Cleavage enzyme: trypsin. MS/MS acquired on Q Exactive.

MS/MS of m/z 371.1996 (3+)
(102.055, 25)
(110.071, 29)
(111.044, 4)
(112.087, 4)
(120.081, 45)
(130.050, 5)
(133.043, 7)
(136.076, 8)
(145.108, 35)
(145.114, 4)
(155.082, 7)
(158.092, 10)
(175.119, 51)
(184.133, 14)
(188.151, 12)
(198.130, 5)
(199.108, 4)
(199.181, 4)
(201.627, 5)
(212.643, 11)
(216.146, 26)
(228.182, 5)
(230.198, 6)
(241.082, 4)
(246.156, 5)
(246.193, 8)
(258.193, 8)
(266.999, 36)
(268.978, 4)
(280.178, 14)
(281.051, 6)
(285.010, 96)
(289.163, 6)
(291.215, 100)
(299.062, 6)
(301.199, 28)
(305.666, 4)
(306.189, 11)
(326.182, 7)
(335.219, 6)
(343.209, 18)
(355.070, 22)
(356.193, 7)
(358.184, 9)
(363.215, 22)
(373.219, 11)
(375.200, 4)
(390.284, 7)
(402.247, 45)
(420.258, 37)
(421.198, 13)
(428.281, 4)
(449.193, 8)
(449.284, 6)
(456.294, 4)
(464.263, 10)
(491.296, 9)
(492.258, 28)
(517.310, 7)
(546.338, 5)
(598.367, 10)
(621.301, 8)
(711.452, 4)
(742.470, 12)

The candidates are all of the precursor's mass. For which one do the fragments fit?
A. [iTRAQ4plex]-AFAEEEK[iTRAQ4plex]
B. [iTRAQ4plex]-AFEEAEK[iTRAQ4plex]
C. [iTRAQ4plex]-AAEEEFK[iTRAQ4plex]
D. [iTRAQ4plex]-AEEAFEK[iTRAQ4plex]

B, namely [iTRAQ4plex]-AFEEAEK[iTRAQ4plex]. The b and y ion matches total 5 for A, 7 for B, 2 for C and 3 for D.

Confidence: 0.98
Annotation: 102.06 [imm E], 120.08 [imm F], 145.11 [whole tag], 188.15 [a1], 201.63 [y2-H2O 2+], 216.15 [b1], 291.22 [y1], 335.22 [a2], 363.22 [b2], 402.25 [y2-H2O], 420.26 [y2], 464.26 [a3], 491.30 [y3], 492.26 [b3], 621.30 [b4]